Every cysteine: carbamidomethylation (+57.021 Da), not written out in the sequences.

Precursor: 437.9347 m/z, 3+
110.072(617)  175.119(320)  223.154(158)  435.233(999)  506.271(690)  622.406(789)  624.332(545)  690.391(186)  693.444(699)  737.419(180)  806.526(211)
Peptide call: IRPAIAALAPYR
Match confidence: 90%
Chemical formula: C61H102N18O14
Mass error: -0.0 ppm
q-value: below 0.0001
Precursor neutral mass: 1310.782 Da
Stretches of unproven order: I1-A6, P10-Y11
Peak identities: 175.12 -> y1; 435.23 -> y3; 506.27 -> y4; 690.39 -> y6; 622.41 -> b6; 693.44 -> b7; 806.53 -> b8

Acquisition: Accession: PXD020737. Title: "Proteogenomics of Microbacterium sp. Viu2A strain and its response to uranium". The sample is from Microbacterium sp. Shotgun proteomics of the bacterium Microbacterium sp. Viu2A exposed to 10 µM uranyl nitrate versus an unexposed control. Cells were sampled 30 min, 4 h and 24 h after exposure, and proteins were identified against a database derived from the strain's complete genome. The proteins were cleaved with trypsin. Tandem mass spectra were obtained on Q Exactive HF.